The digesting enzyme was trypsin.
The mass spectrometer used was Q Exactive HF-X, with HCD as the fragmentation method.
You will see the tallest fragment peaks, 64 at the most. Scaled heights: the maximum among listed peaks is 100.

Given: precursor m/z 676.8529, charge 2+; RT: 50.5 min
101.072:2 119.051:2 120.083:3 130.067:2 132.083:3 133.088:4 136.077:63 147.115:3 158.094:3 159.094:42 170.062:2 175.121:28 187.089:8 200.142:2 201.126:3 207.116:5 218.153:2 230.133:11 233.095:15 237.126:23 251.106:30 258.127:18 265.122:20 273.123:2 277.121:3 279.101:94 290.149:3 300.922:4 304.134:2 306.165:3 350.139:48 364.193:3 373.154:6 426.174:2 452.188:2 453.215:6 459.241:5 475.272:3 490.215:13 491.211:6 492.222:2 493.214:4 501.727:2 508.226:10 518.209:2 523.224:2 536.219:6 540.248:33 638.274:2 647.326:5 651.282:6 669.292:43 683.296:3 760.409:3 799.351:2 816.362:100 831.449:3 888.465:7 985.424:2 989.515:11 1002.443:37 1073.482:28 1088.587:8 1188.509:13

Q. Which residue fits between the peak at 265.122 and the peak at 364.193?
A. Observed 99.071, residue mass 99.068, matched to valine (V).

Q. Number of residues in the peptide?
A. It contains 13 residues.

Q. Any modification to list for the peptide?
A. The answer is no.

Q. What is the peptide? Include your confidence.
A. TYVTGALGDWAAK, confident, 99%

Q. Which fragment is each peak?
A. immonium Y = 136.077 | y1 = 147.115 | immonium W = 159.094 | y2-H2O = 200.142 | y2-NH3 = 201.126 | y2 = 218.153 | a2 = 237.126 | b2 = 265.122 | b3 = 364.193 | internal DWA = 373.154 | y4 = 475.272 | y6 = 647.326 | y7 = 760.409 | y8 = 831.449 | y9 = 888.465 | y10 = 989.515 | y11 = 1088.587
Likely co-fragmented peptide: YDAWFESYDR (2+, m/z 676.29): y1 = 175.121 | b2 = 279.101 | y2 = 290.149 | b3 = 350.139 | y3 = 453.215 | b4 = 536.219 | y4 = 540.248 | y5 = 669.292 | b5 = 683.296 | y6 = 816.362 | y7 = 1002.443 | y8 = 1073.482 | y9 = 1188.509